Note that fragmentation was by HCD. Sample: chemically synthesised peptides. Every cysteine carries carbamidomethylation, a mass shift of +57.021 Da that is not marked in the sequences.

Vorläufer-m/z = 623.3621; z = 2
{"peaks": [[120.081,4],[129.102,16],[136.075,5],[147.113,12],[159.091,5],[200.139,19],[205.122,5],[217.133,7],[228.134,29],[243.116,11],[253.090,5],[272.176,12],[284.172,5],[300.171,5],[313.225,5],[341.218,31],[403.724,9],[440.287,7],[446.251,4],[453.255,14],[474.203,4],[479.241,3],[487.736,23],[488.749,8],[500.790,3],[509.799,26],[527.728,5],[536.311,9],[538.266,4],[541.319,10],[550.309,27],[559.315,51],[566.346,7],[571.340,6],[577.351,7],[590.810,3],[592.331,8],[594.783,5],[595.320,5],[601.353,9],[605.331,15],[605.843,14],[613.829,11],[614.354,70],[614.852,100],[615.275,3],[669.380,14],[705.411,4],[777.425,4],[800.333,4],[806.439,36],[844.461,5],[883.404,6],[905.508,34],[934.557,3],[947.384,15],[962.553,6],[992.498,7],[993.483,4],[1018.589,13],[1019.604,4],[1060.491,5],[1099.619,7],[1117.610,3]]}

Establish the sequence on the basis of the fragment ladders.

The neutral mass of the precursor (m/z 623.3621, 2+) is 1244.710 Da.

Series: y; read from: C-terminus; start: water plus a proton (19.018):
y1 147.113: +128.095 = K
y2 284.172: +137.059 = H
y4 541.319: +257.147 = a gap, perhaps E + K, or R + T
y5 669.380: +128.061 = Q
y6 806.439: +137.059 = H
y7 905.508: +99.069 = V
y8 1018.589: +113.081 = L/I
From: last y ion; to: whole peptide (MH+); difference: 227.13 = a gap, perhaps A + R, or L/I + N, or Q + V

We read the b series from the N-terminus, starting from a proton (1.007):
b2 228.134: +227.127 = a gap, perhaps A + R, or L/I + N, or Q + V
b3 341.218: +113.084 = L/I
b4 440.287: +99.069 = V
b5 577.351: +137.064 = H
b6 705.411: +128.060 = Q
b8 962.553: +257.142 = a gap, perhaps E + K, or R + T
b9 1099.619: +137.066 = H
Gap from the last b ion to MH+ - H2O: 128.09 = K

These steps get as far as (227.127 Da)LVHQ(257.142 Da)HK, leaving the gaps open. Leu and Ile weigh the same, so both are written L.

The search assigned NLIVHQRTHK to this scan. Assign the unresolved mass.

Gap 227.127 -> NL (227.127)
Gap 257.142 -> RT (257.149)
Peptide mass: 1244.710 Da (calculated).

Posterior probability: 99%
Annotated peaks: 129.102: y1-18, 147.113: y1, 200.139: a2, 228.134: b2, 284.172: y2, 313.225: a3, 341.218: b3, 403.724: y6^2, 440.287: b4, 453.255: y7^2, 500.790: y8-18^2, 509.799: y8^2, 541.319: y4, 550.309: b9^2, 566.346: y9^2, 577.351: b5, 614.354: precursor-18^2, 614.852: precursor-17^2, 669.380: y5, 705.411: b6, 806.439: y6, 905.508: y7, 934.557: a8, 962.553: b8, 1018.589: y8, 1099.619: b9